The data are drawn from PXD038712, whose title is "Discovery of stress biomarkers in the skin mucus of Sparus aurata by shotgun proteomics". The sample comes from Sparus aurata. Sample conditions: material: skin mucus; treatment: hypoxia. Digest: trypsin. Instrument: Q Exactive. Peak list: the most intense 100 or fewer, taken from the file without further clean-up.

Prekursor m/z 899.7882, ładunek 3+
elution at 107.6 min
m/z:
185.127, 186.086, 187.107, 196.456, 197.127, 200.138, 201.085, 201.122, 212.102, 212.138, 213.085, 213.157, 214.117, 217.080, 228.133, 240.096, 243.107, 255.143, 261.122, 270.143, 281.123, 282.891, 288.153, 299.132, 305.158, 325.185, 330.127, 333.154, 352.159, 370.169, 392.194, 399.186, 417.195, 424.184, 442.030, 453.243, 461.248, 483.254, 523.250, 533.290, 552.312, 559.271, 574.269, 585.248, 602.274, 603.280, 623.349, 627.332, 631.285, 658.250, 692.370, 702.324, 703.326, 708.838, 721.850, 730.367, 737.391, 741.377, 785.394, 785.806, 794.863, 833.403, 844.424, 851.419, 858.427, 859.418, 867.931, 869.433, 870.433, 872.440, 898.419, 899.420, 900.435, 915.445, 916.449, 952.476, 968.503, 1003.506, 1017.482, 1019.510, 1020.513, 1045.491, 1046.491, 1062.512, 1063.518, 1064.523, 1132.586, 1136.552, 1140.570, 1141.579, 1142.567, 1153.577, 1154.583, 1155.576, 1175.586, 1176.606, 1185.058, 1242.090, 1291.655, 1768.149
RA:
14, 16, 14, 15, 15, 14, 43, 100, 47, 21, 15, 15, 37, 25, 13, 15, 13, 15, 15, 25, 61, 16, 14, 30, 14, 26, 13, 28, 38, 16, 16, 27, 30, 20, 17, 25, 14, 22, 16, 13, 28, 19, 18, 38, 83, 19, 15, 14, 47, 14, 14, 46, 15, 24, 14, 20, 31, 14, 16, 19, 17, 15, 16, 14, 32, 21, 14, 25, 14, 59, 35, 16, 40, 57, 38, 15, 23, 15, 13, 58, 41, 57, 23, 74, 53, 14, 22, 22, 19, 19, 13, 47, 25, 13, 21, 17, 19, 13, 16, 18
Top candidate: TVSEPLNQVANPNSAIFGGAKPR(+0.98)EEA
How sure: very likely, 90%
PTMs: citrullination on R23
Molecular formula: C116H185N33O41
Error: +0.8 ppm
Cleavages seen: 14 of 25
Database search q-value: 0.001
Species: Sparus aurata
Precursor neutral mass: 2696.343 Da
Ions assigned: 602.274: y5, 730.367: y6, 858.427: y8, 915.445: y9, 1062.512: y10, 1175.586: y11, 201.122: b2, 288.153: b3, 417.195: b4, 627.332: b6, 741.377: b7, 869.433: b8, 968.503: b9, 1153.577: b11, 201.085: y2-H2O, 330.127: y3-H2O, 585.248: y5-NH3, 1045.491: y10-NH3, 523.250: y10-NH3++, 270.143: b3-H2O, 399.186: b4-H2O, 851.419: b8-H2O, 1136.552: b11-NH3, 186.086: int GGA, 281.123: int PNS-H2O, 299.132: int PNS, 325.185: int PLN, 333.154: int FGGA, 370.169: int PNSA, 453.243: int PLNQ, 483.254: int PNSAI, 552.312: int PLNQV, 623.349: int PLNQVA, 603.280: y5 isotope, 870.433: b8 isotope, 916.449: y9 isotope, 1046.491: y10-NH3 isotope, 1063.518: y10 isotope, 1064.523: y10 2nd isotope, 1154.583: b11 isotope